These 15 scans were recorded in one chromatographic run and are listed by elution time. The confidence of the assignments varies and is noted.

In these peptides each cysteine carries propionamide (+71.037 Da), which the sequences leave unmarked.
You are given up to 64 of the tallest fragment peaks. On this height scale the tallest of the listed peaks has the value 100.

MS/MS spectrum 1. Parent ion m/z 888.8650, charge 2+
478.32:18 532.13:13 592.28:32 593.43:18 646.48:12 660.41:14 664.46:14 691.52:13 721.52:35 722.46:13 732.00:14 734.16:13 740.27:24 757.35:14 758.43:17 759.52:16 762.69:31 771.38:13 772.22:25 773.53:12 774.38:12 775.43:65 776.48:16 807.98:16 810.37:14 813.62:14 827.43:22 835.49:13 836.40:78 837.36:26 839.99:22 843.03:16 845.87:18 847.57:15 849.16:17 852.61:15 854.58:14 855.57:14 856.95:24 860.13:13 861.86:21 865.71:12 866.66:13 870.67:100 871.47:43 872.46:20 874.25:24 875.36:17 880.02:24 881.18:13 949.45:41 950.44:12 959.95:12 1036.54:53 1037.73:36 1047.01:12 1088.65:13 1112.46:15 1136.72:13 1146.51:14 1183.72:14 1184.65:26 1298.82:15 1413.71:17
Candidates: {"YAQDDFSLDENECR via the M+1 peak": "confident, 99%"}
Intensity explained: 34% | Cleavages seen: 8 of 13 | Neutral mass: 1775.715 Da (M+1 peak)
Interpreted peaks: y6 = 836.40, y8 = 1036.54, y7 = 949.45, y8 iso1 = 1037.73, y5 = 721.52, y4 = 592.28, b10 = 1184.65, y6 iso1 = 837.36, b6 = 740.27, b7 = 827.43, y3 or b4 = 478.32, y11 = 1413.71, y10 or b11 = 1298.82, y9 = 1183.72, b7-NH3 = 810.37, y12^2 = 771.38, y7 iso1 = 950.44

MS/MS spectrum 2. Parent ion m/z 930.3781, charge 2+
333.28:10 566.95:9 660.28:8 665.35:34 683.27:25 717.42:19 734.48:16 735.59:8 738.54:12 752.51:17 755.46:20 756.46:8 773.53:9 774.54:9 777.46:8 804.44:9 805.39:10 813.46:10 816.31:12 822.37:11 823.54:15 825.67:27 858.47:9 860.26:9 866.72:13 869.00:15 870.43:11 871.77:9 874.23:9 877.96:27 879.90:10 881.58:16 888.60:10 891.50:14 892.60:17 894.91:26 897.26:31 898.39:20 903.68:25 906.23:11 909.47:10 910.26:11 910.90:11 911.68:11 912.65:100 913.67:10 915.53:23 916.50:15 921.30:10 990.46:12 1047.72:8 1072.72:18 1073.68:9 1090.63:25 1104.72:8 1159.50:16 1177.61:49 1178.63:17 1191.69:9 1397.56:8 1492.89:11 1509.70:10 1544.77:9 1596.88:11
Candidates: {"GGGGSFGYSYGGGSGGGFSASS": "probable, 90%"}
Intensity explained: 34% | Cleavages seen: 10 of 21 | Neutral mass: 1858.742 Da
Interpreted peaks: y14 = 1177.61, b8-H2O = 665.35, b8 = 683.27, y13 = 1090.63, b10-H2O = 915.53, y14 iso1 = 1178.63, b9-H2O = 752.51, y14-H2O = 1159.50, b10-H2O iso1 = 916.50, b11 = 990.46, b19 = 1596.88, y11 = 870.43, y12-H2O = 909.47, y4-H2O = 333.28, y10 = 813.46, b18 = 1509.70, prec-H2O^2 = 921.30, b14 = 1191.69, y17 = 1544.77, y16 = 1397.56, b13 = 1104.72

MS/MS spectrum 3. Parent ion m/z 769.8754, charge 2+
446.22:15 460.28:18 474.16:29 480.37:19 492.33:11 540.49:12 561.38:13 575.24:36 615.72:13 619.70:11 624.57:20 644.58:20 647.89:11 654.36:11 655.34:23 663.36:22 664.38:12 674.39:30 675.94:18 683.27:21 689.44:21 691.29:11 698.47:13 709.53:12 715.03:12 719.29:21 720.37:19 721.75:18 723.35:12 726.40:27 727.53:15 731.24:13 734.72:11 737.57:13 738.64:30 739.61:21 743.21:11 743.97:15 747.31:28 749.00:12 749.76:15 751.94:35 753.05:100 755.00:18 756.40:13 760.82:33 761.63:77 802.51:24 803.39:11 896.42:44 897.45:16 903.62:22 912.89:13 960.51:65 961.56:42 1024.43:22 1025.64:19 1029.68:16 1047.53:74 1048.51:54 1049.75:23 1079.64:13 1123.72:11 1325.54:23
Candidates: {"SGFSLSGTQVDEGVR": "confident, 99%"}
Intensity explained: 35% | Cleavages seen: 9 of 14 | Neutral mass: 1537.736 Da
Interpreted peaks: y10 = 1047.53, y9 = 960.51, y10 iso1 = 1048.51, y9 iso1 = 961.56, y5 = 575.24, prec-H2O^2 = 760.82, y6 = 674.39, y14^2 = 726.40, y7 = 802.51, y8 = 903.62, b8-H2O = 719.29, y12^2 = 624.57, y4 = 460.28, b11 = 1079.64, b6-H2O = 561.38, b5 = 492.33, y7 iso1 = 803.39

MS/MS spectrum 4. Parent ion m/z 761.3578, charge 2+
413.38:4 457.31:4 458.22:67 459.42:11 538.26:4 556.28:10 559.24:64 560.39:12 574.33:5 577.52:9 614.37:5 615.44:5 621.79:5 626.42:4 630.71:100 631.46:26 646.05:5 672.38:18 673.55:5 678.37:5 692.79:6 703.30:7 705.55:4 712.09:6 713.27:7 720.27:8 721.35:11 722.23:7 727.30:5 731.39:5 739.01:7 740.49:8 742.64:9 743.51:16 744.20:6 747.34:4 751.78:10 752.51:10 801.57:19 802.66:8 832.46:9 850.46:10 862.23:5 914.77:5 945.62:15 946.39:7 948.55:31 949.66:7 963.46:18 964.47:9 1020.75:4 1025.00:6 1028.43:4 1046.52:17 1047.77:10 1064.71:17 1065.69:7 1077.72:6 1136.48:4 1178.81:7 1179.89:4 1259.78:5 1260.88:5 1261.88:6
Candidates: {"EDVTEFEITPEGR": "confident, 99%"}
Intensity explained: 66% | Cleavages seen: 5 of 12 | Neutral mass: 1520.701 Da
Interpreted peaks: y11-H2O^2 = 630.71, y4 = 458.22, y5 = 559.24, y8 = 948.55, y7 = 801.57, b8 = 963.46, y6 = 672.38, b9-H2O = 1046.52, b9 = 1064.71, b8-H2O = 945.62, y5 iso1 = 560.39, b6 = 721.35, prec-H2O^2 = 752.51, b5-H2O = 556.28, b7 = 850.46, b8 iso1 = 964.47, b7-H2O = 832.46, y7 iso1 = 802.66, b9 iso1 = 1065.69, y8 iso1 = 949.66, b6-H2O = 703.30, b6 iso1 = 722.23, b5 = 574.33, y11-H2O = 1259.78, y11-H2O iso1 = 1260.88, y6 iso1 = 673.55

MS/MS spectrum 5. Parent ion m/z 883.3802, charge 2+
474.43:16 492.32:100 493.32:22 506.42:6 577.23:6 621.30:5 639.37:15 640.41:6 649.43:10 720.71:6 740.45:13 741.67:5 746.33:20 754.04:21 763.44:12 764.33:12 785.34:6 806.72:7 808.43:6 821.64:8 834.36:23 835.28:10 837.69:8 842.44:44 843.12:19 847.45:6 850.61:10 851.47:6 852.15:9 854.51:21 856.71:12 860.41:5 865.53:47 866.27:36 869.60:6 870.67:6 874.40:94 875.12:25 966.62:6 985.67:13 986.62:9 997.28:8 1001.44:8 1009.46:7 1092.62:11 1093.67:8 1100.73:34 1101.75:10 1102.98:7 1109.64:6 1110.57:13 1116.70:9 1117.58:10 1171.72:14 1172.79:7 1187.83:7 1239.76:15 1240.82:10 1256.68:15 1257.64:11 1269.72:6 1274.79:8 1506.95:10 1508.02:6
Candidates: {"QMFGN(+0.98)ADM(+15.99)NTFPTFK": "possible, 45%", "QMFGNADM(+15.99)N(+0.98)TFPTFK": "unlikely, 20%", "anything else": "unlikely, 35%"}
Neutral mass: 1764.746 Da
Interpreted peaks for the leading candidate: y4 = 492.32, prec-H2O^2 = 874.40, y4 iso1 = 493.32, y13^2 = 754.04, y7 = 854.51, y5 = 639.37, y6 = 740.45, b10-NH3 = 1110.57, y9 = 1116.70, y8 = 1001.44, b9-NH3 = 1009.46, b10-H2O = 1109.64, y5 iso1 = 640.41, y5-H2O = 621.30

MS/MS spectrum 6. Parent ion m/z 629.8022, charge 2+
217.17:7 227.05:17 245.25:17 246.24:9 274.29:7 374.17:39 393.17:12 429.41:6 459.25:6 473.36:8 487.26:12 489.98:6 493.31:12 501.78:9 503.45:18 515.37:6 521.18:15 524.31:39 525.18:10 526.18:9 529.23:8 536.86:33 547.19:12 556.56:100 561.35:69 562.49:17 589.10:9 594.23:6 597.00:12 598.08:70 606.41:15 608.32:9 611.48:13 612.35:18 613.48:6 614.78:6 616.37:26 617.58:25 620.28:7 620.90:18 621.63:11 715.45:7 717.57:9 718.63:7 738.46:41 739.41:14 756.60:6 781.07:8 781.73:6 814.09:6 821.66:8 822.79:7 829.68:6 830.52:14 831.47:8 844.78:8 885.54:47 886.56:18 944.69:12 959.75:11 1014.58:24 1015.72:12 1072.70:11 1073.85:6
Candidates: {"FPEFLTMM(+15.99)AR": "probable, 90%", "FPEFLTM(+15.99)MAR": "unlikely, 5%"}
Intensity explained: 46% | Cleavages seen: 7 of 9 | Neutral mass: 1257.590 Da
Interpreted peaks for the leading candidate: y9^2 = 556.56, y7 = 885.54, y6 = 738.46, b3 = 374.17, y4 = 524.31, b5-H2O = 616.37, y8 = 1014.58, prec-H2O^2 = 620.90, y7 iso1 = 886.56, b2 = 245.25, b4 = 521.18, a5 = 606.41, y6 iso1 = 739.41, a4 = 493.31, y3 = 393.17, y8 iso1 = 1015.72, y4 iso1 = 525.18, y5-NH3 = 608.32, y2 = 246.24, a2 = 217.17

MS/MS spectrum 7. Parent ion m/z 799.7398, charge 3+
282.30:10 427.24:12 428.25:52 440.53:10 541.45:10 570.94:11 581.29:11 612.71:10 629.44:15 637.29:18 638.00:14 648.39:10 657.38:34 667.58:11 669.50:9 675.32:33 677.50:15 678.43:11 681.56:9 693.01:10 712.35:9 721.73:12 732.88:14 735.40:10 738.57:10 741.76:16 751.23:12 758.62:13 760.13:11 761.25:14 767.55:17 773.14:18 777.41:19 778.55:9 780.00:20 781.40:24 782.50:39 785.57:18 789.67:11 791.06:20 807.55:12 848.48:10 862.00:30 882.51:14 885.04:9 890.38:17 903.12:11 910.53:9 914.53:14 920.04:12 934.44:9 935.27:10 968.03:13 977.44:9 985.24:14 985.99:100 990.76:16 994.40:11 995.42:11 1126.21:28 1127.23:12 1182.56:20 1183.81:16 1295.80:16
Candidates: {"GGVM(+15.99)SGAVPAAAAQEAVEEDIPIAK": "probable, 85%", "anything else": "unlikely, 15%"}
Intensity explained: 23% | Cleavages seen: 7 of 24 | Neutral mass: 2396.198 Da
Interpreted peaks: y4 = 428.25, b15^2 = 657.38, b8 = 675.32, y17^2 = 862.00, b24^2 = 1126.21, y7 = 785.57, y8 or b11 = 914.53, b20-H2O^2 = 920.04, b16^2 = 693.01, y5 = 541.45

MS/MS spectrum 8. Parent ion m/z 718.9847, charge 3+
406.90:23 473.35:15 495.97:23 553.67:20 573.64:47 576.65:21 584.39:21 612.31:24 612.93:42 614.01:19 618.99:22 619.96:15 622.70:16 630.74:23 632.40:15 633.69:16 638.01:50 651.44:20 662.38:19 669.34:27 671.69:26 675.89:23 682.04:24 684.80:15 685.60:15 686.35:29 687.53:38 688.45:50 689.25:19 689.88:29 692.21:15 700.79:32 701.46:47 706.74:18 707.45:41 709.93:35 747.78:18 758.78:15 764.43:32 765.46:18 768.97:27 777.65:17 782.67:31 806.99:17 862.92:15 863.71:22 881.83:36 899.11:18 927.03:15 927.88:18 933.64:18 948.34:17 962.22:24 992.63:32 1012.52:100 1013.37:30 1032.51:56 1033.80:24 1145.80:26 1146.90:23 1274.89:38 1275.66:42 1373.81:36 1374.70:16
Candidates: {"ELGMEEEDVIEVYQEQTGG": "probable, 85%", "anything else": "unlikely, 15%"}
Intensity explained: 24% | Cleavages seen: 5 of 18 | Neutral mass: 2153.932 Da
Interpreted peaks: b11^2 = 638.01, b10^2 = 573.64, b11 = 1274.89, b12^2 = 687.53, b12 = 1373.81, y8 = 881.83, y7 = 782.67, b13^2 = 768.97, b10 = 1145.80, b10 iso1 = 1146.90, y8-H2O = 863.71, b8 = 933.64, b12 iso1 = 1374.70

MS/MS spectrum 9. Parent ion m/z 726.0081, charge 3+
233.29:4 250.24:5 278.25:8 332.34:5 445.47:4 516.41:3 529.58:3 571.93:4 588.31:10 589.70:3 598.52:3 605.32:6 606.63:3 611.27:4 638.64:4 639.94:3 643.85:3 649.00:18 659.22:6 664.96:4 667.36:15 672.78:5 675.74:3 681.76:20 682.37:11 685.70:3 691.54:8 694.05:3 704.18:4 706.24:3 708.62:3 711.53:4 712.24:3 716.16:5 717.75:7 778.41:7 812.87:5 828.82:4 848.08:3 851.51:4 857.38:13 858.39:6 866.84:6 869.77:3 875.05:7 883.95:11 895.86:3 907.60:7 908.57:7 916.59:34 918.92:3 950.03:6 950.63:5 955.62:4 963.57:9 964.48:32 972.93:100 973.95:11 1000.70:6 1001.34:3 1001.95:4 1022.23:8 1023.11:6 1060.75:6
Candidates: {"NYSPYYNTIDDLKDQIVD": "unlikely, 35%", "anything else": "likely, 65%"}
Neutral mass: 2175.002 Da
Interpreted peaks: b16^2 = 972.93, b16-H2O^2 = 963.57, b2 = 278.25, b17^2 = 1022.23, y9 = 1060.75, y2 = 233.29

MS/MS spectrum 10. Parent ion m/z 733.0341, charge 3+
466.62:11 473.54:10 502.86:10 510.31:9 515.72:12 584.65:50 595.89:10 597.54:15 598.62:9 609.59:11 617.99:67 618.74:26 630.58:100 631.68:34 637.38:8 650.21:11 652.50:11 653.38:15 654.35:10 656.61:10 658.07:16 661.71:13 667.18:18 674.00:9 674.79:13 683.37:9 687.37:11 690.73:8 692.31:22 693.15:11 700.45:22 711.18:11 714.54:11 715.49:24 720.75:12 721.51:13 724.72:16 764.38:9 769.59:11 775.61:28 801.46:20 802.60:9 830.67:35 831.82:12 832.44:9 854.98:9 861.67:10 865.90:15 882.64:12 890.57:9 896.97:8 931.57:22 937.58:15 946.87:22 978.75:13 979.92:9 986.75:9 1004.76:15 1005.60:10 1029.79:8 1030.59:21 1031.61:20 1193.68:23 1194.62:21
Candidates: {"FAQEALGDVVYCSLPEVGTK": "probable, 90%"}
Intensity explained: 38% | Cleavages seen: 8 of 19 | Neutral mass: 2196.080 Da
Interpreted peaks: y6 = 630.58, y10^2 = 584.65, y8 = 830.67, y6 iso1 = 631.68, b11 = 1193.68, b7-NH3 = 700.45, b9 = 931.57, b10 = 1030.59, b11 iso1 = 1194.62, b11^2 = 597.54, y9 = 1004.76, y8 iso1 = 831.82, y14^2 = 769.59, y16^2 = 861.67, y9 iso1 = 1005.60, b8 = 832.44

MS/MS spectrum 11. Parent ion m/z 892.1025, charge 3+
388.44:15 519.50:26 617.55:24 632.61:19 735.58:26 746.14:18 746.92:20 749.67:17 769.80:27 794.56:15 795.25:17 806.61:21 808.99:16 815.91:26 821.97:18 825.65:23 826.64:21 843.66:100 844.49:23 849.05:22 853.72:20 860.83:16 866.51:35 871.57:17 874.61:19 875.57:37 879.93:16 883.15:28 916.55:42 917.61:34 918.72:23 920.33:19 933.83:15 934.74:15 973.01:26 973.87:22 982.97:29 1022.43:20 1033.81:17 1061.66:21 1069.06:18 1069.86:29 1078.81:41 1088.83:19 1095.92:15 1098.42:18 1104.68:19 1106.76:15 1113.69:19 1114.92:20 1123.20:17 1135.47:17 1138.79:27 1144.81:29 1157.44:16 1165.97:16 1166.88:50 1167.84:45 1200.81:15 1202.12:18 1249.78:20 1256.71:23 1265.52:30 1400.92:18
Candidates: {"LTSDPTDIPVVCLESDN(+0.98)GNIMIQK": "likely, 80%", "anything else": "unlikely, 20%"}
Neutral mass: 2673.286 Da
Interpreted peaks: b8 = 843.66, y16^2 = 916.55, b20^2 = 1078.81, b20-H2O^2 = 1069.86, b11 = 1138.79, y4 = 519.50, b8-H2O = 825.65, b8 iso1 = 844.49, y11 = 1249.78, y5 = 632.61, y9 = 1033.81, y3 = 388.44, b22^2 = 1200.81

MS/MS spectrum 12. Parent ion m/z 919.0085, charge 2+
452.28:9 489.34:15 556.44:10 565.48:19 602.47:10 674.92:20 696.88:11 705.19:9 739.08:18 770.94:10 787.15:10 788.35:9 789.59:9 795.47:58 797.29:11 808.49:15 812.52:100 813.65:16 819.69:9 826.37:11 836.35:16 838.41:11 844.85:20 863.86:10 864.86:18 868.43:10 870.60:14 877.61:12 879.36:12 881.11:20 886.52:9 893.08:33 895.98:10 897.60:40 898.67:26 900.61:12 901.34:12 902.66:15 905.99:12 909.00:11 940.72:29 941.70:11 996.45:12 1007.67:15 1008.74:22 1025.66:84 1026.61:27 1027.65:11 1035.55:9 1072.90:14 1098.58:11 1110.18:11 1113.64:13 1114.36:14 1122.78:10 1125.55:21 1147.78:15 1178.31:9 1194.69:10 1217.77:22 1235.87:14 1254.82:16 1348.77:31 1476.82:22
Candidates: {"IIAATIENAQPILQIDN": "confident, 99%"}
Intensity explained: 54% | Cleavages seen: 9 of 16 | Neutral mass: 1836.002 Da
Interpreted peaks: y7 = 812.52, b10 = 1025.66, y7-NH3 = 795.47, b9 = 897.60, b13 = 1348.77, y8 = 940.72, b10 iso1 = 1026.61, b9 iso1 = 898.67, b14 = 1476.82, b12-H2O = 1217.77, y10 = 1125.55, b6-H2O = 565.48, y11 = 1254.82, y7 iso1 = 813.65, b10-H2O = 1007.67, b8-H2O = 808.49, y4 = 489.34, b12 = 1235.87, y8 iso1 = 941.70, b8 = 826.37, y5 = 602.47, b11 = 1122.78, b5-H2O = 452.28

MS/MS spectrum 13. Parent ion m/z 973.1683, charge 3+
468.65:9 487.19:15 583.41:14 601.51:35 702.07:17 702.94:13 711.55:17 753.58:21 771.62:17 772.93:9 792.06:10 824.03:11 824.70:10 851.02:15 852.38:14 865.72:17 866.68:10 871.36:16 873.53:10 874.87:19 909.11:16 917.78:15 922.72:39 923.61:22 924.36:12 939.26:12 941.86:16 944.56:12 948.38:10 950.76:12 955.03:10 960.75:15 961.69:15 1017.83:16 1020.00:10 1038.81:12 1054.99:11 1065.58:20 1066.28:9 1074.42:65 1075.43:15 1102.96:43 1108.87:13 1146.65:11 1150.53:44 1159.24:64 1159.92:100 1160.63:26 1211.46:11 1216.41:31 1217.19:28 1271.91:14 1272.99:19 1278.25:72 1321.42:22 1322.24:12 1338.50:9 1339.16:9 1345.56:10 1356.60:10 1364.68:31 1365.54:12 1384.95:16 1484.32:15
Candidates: {"FAAEEFKVPAATSAIITNDGIGINPAQTA": "probable, 90%"}
Intensity explained: 44% | Cleavages seen: 11 of 28 | Neutral mass: 2916.483 Da
Interpreted peaks: b21^2 = 1074.42, b23^2 = 1159.24, b23-H2O^2 = 1150.53, b22^2 = 1102.96, b8 = 922.72, y6 = 601.51, b27^2 = 1364.68, b24^2 = 1216.41, b8 iso1 = 923.61, y8-H2O = 753.58, b17^2 = 874.87, b17-H2O^2 = 865.72, y8 = 771.62, b14-H2O^2 = 702.07, y10 = 941.86, b20^2 = 1017.83, y14 = 1384.95, y6-H2O = 583.41, y13 = 1271.91, y11-H2O = 1038.81, b16^2 = 824.03

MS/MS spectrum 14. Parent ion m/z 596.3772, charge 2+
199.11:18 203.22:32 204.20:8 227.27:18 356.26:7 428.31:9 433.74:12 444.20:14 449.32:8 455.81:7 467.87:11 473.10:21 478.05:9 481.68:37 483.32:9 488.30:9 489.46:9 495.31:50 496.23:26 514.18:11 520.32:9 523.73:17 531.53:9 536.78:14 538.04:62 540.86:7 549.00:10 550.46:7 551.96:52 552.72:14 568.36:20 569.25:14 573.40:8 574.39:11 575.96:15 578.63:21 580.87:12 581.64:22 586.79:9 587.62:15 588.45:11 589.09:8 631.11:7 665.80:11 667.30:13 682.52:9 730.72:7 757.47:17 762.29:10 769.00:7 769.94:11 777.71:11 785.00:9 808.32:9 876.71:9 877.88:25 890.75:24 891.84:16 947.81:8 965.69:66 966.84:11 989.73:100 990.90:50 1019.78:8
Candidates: {"ILGGSVLHLVLA": "confident, 99%"}
Intensity explained: 36% | Cleavages seen: 4 of 11 | Neutral mass: 1190.740 Da
Interpreted peaks: b10 = 989.73, y10 = 965.69, b11^2 = 551.96, b10 iso1 = 990.90, b10^2 = 495.31, y2 = 203.22, b2 = 227.27, prec-H2O^2 = 587.62, y10 iso1 = 966.84, b5 = 428.31, y10-H2O = 947.81

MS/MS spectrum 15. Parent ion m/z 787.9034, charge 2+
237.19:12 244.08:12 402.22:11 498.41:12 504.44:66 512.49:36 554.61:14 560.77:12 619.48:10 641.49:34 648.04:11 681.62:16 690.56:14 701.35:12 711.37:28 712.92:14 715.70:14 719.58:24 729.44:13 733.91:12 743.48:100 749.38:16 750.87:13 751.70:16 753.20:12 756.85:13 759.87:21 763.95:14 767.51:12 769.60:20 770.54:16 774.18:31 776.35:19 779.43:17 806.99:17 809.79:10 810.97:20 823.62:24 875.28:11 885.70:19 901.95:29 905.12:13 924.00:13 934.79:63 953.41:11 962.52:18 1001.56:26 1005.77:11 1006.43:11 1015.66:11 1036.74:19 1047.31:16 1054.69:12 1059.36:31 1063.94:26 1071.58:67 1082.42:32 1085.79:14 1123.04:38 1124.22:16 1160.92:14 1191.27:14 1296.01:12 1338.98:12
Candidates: {"AAGVNVEPFWPGLFA": "likely, 70%", "anything else": "unlikely, 30%"}
Neutral mass: 1573.792 Da
Interpreted peaks: b10 = 1071.58, y5 = 504.44, y8 = 934.79, b6 = 512.49, b7 = 641.49, y9 = 1063.94, b9 = 885.70, y6 = 690.56, b13 = 1338.98, y2 = 237.19, b10-NH3 = 1054.69

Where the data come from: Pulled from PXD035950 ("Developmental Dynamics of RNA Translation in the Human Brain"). The sample material stems from Homo sapiens. Sample conditions: material: neurons. Digestion enzyme: trypsin. Mass spectrometer LTQ Orbitrap Velos, fragmentation CID. Fragment m/z values are accurate only to about 0.5.